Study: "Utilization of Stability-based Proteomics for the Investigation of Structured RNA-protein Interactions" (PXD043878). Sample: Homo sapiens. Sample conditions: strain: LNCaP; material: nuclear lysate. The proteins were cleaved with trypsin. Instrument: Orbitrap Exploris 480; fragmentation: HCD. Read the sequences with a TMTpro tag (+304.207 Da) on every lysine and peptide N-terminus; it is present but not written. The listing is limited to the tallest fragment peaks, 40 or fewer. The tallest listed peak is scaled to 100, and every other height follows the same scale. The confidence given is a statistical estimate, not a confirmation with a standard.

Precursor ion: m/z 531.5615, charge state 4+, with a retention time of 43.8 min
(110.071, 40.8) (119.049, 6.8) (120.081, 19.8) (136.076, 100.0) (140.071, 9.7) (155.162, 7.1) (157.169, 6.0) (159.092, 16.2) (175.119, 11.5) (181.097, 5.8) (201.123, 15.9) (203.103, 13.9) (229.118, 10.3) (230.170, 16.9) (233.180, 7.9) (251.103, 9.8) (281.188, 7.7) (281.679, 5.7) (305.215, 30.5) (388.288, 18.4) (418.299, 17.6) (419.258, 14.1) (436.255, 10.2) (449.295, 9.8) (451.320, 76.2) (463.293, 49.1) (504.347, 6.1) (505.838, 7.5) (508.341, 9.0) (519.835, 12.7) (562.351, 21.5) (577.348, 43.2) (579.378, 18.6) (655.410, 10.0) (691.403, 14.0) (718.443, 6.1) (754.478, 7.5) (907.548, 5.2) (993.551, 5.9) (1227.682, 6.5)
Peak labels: 451.32 is y1, 579.38 is y2, 436.26 is b1, 463.29 is b3++, 519.84 is b4++, 577.35 is b5++, 691.40 is b7++, 562.35 is y2-NH3, 281.68 is y2-NH3++, 201.12 is internal-ID-CO, 229.12 is internal-ID, 718.44 is internal-GKID, 136.08 is imm(Y), 305.22 is cleaved tag
Possible sequences:
1. MGKIDIDYQK (0.99)
Molecular formula: C77[13C]21H162N16[15N]6O26S | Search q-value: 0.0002 | From protein: Splicing factor 3B subunit 2 (SF3B2, Q13435) | Protein's organism: Homo sapiens | Neutral mass: 2122.217 Da | Order taken from the database: G2-K3, I6-D7